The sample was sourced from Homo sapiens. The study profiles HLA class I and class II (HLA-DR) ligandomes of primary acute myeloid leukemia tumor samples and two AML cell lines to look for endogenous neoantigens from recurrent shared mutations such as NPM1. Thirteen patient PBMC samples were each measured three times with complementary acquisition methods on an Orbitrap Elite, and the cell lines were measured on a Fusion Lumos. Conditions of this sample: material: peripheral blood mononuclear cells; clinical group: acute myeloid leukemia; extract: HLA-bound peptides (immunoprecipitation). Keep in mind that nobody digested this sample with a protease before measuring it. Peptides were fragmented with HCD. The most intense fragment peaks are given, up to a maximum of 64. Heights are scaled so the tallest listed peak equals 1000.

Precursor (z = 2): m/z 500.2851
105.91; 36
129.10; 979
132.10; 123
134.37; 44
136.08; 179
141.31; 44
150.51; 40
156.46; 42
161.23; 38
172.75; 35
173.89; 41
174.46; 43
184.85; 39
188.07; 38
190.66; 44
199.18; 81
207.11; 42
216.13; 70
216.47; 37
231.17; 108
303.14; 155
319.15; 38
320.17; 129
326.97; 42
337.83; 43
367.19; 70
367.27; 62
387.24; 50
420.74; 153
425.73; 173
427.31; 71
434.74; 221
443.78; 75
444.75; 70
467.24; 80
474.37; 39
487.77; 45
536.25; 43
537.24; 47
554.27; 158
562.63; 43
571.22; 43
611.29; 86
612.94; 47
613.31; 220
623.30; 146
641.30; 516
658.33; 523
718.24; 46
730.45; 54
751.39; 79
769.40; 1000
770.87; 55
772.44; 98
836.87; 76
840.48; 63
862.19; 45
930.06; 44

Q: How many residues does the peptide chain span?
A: 8 amino acid residues.

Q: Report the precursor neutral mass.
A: 998.556 Da. Working: subtract the proton mass 1.00728 from the m/z, then multiply by 2.

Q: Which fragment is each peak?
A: 132.10 [y1]; 136.08 [imm. Y]; 216.13 [internal-SK]; 231.17 [y2]; 303.14 [b2-NH3]; 320.17 [b2]; 425.73 [b7-H2O²⁺]; 434.74 [b7²⁺]; 467.24 [b3]; 536.25 [b4-H2O]; 554.27 [b4]; 613.31 [a5]; 623.30 [b5-H2O]; 641.30 [b5]; 751.39 [b6-H2O]; 769.40 [b6]

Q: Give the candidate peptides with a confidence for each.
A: YRFSSKVL 99%

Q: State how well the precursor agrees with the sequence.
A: The theoretical m/z is 500.2847, which gives an error of +0.7 ppm.